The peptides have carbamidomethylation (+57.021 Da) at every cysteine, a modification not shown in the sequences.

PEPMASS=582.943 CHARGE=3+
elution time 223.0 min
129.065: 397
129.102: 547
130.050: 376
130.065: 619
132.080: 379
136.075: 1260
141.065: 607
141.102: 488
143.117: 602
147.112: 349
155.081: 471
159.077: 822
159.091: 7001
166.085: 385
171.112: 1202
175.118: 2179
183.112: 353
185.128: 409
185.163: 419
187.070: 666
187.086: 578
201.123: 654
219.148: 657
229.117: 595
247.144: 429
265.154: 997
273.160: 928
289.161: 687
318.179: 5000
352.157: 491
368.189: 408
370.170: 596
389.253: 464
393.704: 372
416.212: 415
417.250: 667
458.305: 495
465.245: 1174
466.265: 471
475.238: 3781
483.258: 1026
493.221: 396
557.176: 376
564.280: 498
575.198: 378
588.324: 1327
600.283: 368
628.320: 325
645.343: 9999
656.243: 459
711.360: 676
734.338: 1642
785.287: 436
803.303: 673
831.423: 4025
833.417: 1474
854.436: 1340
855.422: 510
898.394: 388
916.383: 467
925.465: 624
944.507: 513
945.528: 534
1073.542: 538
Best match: ADDGSEVELWGLWNR
Confidence: 0.90
Modified residues: none
Formula: C77H111N21O26
Calculated monoisotopic mass: 1745.8009 Da
Explained intensity: 56%
Neutral mass: 1745.807 Da
Residues the ladder does not order: A1-D2, D3-E6
Annotated peaks: 175.118 = y1, 289.161 = y2, 475.238 = y3, 588.324 = y4, 645.343 = y5, 831.423 = y6, 416.212 = y6^2+, 944.507 = y7, 1073.542 = y8, 187.070 = b2, 575.198 = b6, 803.303 = b8, 916.383 = b9, 628.320 = y5-17, 557.176 = b6-18, 656.243 = b7-18, 785.287 = b8-18, 159.077 = a2, 143.117 = internal GL-28, 171.112 = internal GL, 201.123 = internal EV-28, 229.117 = internal EV, 159.091 = immonium W

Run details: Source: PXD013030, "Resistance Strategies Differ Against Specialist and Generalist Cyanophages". Recorded for this sample: organism: Synechococcus; treatment: cyanophage infection. Proteolysis was carried out with trypsin. Note that the data were acquired on Q Exactive with HCD fragmentation.